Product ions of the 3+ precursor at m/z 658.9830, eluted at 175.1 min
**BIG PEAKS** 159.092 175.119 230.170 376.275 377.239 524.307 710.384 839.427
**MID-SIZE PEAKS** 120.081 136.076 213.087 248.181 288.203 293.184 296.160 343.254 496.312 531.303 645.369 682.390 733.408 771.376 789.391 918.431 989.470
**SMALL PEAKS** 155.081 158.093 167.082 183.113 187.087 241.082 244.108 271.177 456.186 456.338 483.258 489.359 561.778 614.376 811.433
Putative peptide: [TMT6plex]-FFWEM[Oxidation]AEEEGWIR (prob. 99%)
Share of listed intensity explained: 68%
Bonds covered: 10 of 12
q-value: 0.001
Neutral mass: 1973.927 Da
Residues the ladder does not order: G10-W11
Explained peaks: immonium F 120.081, y1-NH3 158.093, immonium W 159.092, y1 175.119, whole tag 230.170, internal GW 244.108, y2-NH3 271.177, y2 288.203, b1 377.239, a2 496.312, b2 524.307, y4 531.303, a3 682.390, b3 710.384, y6-H2O 771.376, y6 789.391, a4 811.433, b4 839.427, y7 918.431, y8 989.470

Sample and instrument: Sample species: Homo sapiens. Recorded for this sample: material: lung tissue; clinical group: never-smoker lung adenocarcinoma without EGFR or ALK alteration; extract: tryptic peptides, high-pH reversed-phase fraction, global proteome; fraction: 21. Protease: trypsin. Tandem mass spectra were obtained on Q Exactive by means of HCD fragmentation.